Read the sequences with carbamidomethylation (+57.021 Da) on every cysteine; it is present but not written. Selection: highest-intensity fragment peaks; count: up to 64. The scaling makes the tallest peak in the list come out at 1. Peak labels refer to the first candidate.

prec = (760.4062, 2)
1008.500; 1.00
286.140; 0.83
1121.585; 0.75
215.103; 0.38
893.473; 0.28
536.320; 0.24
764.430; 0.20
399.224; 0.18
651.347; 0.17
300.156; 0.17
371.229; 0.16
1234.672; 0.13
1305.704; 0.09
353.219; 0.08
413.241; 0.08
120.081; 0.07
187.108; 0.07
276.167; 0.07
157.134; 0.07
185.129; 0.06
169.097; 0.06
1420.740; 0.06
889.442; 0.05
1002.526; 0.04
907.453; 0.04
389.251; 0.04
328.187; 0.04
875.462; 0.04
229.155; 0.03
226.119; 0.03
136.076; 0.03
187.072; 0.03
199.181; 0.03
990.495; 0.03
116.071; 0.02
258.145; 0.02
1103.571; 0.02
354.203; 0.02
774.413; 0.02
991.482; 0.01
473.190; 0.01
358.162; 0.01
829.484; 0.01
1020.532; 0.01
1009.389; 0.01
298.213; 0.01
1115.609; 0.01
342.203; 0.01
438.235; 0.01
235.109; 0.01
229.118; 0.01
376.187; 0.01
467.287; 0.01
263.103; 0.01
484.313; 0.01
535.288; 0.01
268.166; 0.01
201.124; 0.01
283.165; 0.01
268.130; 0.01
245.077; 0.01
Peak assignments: {"F immonium": 120.081, "int. AL-28": 157.134, "int. AL": 185.129, "int. DA": 187.072, "a2": 187.108, "int. ID-28": 201.124, "b2": 215.103, "int. ID": 229.118, "int. DF-28": 235.109, "int. DE": 245.077, "a3": 258.145, "int. DF": 263.103, "b3-18": 268.130, "y2": 276.167, "b3": 286.140, "int. ALI": 298.213, "int. DAL": 300.156, "int. LID": 342.203, "int. IDE": 358.162, "a4": 371.229, "int. IDF": 376.187, "y3": 389.251, "b4": 399.224, "int. DALI": 413.241, "y7-18^2": 438.235, "int. DEID": 473.190, "y4": 536.320, "y5": 651.347, "y6": 764.430, "y7-18": 875.462, "y7": 893.473, "y8-18": 990.495, "y8-17": 991.482, "y8": 1008.500, "y9-18": 1103.571, "y9": 1121.585, "y10": 1234.672, "y11": 1305.704, "y12": 1420.740}
Leading candidate: VDALIDEIDFLRT
Est. probability: 99%
Also possible: none found
Chemical formula: C68H110N16O23
Monoisotopic mass: 1518.7930 Da
Precursor mass error: +3.2 ppm
Bonds covered: 11 of 12
From protein: Keratin, type II cytoskeletal 3 (KRT3, P12035)
Location: 325-337
Neutral mass: 1518.798 Da
Stretches of unproven order: R12-T13

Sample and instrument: The origin of the sample is Homo sapiens. Recorded for this sample: material: stimulated saliva; extract: LysC and trypsin digest; method: nano-LC C18 reversed phase, Q Exactive HF, top12 DDA HCD. Frag. method: HCD.